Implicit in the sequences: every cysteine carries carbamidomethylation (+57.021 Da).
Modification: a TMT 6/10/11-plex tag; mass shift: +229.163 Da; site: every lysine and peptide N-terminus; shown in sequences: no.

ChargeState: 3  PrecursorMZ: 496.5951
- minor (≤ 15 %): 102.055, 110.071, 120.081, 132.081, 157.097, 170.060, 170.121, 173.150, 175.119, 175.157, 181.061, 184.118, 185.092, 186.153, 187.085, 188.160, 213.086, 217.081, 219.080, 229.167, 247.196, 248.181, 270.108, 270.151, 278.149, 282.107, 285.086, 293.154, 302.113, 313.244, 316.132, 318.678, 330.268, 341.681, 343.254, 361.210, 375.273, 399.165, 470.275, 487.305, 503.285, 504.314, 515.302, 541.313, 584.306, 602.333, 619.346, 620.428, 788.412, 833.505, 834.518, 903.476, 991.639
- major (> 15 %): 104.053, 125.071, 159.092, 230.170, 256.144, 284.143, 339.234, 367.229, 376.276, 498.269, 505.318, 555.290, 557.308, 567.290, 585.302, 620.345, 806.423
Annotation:
376.276	y1 +K
505.318	y2 +E
620.345	y3 +D
806.423	y4 +W
903.476	y5 +P
367.229	b1 +H
184.118	b1²⁺
498.269	b2 +M
585.302	b3 +S
293.154	b3²⁺
341.681	b4²⁺ +P
487.305	y2-H2O
602.333	y3-H2O
788.412	y4-H2O
567.290	b3-H2O
339.234	a1
470.275	a2
557.308	a3
157.097	int. SP-CO
185.092	int. SP
219.080	int. MS
302.113	int. WD
316.132	int. MSP
399.165	int. PWD
102.055	imm E
104.053	imm M
110.071	imm H
159.092	imm W
230.170	tag ion
Candidates, best first:
* HMSPWDEK | 99%
Modifications: only the fixed ones
Elemental formula: C61[13C]8H104N14[15N]2O18S
Calculated mass: 1486.7644 Da
Precursor error: -0.6 ppm
Intensity explained: 80%
Cleavages seen: 7 of 7
Observed mass: 1486.763 Da

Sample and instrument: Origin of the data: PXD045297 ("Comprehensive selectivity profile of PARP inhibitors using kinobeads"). Biological source: Homo sapiens. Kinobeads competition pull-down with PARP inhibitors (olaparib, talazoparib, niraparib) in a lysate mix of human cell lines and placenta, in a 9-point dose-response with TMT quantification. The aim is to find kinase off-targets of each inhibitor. Proteolytic enzyme: trypsin.